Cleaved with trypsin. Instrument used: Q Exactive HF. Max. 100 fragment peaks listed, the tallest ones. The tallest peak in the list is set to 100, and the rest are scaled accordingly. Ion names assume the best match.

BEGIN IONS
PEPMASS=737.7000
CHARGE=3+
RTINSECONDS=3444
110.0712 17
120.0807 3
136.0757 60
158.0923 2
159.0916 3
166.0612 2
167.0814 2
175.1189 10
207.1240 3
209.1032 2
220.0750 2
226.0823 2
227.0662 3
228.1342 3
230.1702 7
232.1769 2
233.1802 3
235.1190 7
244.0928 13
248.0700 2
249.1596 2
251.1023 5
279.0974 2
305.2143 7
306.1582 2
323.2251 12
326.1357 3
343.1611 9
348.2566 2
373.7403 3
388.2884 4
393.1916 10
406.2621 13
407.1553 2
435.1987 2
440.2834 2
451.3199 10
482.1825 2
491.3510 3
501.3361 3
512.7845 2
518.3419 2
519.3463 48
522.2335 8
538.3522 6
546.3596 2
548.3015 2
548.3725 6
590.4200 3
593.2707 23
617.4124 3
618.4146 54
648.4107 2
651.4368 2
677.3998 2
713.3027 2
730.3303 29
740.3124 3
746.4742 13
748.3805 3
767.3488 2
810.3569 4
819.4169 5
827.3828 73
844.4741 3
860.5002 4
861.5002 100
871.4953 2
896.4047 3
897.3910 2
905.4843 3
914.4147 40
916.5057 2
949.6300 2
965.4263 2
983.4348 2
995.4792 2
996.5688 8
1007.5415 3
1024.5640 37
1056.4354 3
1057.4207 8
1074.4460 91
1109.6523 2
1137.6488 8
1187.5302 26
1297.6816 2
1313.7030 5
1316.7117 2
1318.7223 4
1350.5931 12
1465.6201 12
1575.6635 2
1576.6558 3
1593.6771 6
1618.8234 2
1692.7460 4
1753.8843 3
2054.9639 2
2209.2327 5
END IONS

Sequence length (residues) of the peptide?
The peptide has 16 residues.

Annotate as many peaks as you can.
175.1189 = y1 +R; 306.1582 = y2 +M; 393.1916 = y3 +S; 522.2335 = y4 +E; 593.2707 = y5 +A; 730.3303 = y6 +H; 827.3828 = y7 +P; 914.4147 = y8 +S; 1074.4460 = y9 +C[+57.0215]; 1187.5302 = y10 +I; 1350.5931 = y11 +Y; 1465.6201 = y12 +D; 1593.6771 = y13 +Q; 1692.7460 = y14 +V; 406.2621 = b1 +[+304.2071]-T; 519.3463 = b2 +I; 618.4146 = b3 +V; 746.4742 = b4 +Q; 861.5002 = b5 +D; 1024.5640 = b6 +Y; 1137.6488 = b7 +I; 1297.6816 = b8 +C[+57.0215]; 1618.8234 = b11 +SPH; 158.0923 = y1-NH3; 713.3027 = y6-NH3; 810.3569 = y7-NH3; 896.4047 = y8-H2O; 897.3910 = y8-NH3; 1056.4354 = y9-H2O; 1057.4207 = y9-NH3; 1575.6635 = y13-H2O; 1576.6558 = y13-NH3; 501.3361 = b2-H2O; 844.4741 = b5-NH3; 1007.5415 = b6-NH3; 491.3510 = a2; 590.4200 = a3; 996.5688 = a6; 1109.6523 = a7; 207.1240 = PH-CO internal; 209.1032 = HA internal; 220.0750 = C[+57.0215]S-CO internal; 228.1342 = VQ internal; 235.1190 = PH internal; 244.0928 = QD internal; 248.0700 = C[+57.0215]S internal; 251.1023 = DY-CO internal; 279.0974 = DY internal; 343.1611 = VQD internal; 407.1553 = QDY internal; 435.1987 = PHAE internal; 482.1825 = C[+57.0215]SPH internal; 110.0712 = Imm-H; 136.0757 = Imm-Y; 305.2143 = tag ion

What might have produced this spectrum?
[+304.2071]-TIVQDYIC[+57.0215]SPHAESMR [high, 99%]

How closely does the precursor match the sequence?
By calculation the m/z is 737.7001, which means an error of -0.1 ppm.

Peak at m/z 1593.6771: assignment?
The ion y13 gives the peak at m/z 1593.6771; it corresponds to the last 13 residues (QDYICSPHAESMR), charge 1+.

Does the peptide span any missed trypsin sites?
The peptide contains none.